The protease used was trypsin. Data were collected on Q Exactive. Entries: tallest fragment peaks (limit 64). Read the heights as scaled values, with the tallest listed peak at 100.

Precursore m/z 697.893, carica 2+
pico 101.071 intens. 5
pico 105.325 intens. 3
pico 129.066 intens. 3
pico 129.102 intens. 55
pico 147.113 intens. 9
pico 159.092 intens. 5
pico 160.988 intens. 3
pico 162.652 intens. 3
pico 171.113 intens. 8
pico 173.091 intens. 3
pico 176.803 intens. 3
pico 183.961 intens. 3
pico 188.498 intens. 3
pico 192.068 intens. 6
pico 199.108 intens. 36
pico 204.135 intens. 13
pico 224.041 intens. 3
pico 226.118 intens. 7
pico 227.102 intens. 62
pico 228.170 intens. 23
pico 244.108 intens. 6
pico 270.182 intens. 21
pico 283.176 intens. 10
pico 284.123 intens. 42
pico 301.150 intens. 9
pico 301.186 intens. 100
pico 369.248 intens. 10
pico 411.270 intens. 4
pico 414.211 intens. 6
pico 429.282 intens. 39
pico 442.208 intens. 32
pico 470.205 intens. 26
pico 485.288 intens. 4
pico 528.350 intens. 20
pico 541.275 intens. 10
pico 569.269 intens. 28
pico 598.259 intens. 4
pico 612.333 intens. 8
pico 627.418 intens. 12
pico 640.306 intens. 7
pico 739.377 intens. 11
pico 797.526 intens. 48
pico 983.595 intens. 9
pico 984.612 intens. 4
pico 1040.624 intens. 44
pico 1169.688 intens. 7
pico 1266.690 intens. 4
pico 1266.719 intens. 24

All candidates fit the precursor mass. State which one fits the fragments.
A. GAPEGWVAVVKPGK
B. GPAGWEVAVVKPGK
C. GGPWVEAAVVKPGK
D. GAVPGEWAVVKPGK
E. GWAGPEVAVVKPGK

A (GAPEGWVAVVKPGK). Count of matched b and y ions: 13 for A, 10 for B, 6 for C, 8 for D and 9 for E.

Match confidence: very strong
Peak assignments: 101.071 [a_2], 129.066 [b_2], 129.102 [y_1-H2O], 147.113 [y_1], 159.092 [immonium W], 171.113 [internal VA], 199.108 [internal PE-CO], 204.135 [y_2], 226.118 [b_3], 227.102 [internal PE], 228.170 [internal VK], 244.108 [internal GW], 270.182 [internal VAV], 283.176 [y_3-H2O], 284.123 [internal PEG], 301.186 [y_3], 369.248 [internal VAVV], 411.270 [y_4-H2O], 414.211 [internal GWVA], 429.282 [y_4], 470.205 [internal PEGW], 528.350 [y_5], 569.269 [internal PEGWV], 598.259 [b_6], 627.418 [y_6], 640.306 [internal PEGWVA], 797.526 [y_8], 983.595 [y_9], 1040.624 [y_10], 1266.719 [y_12]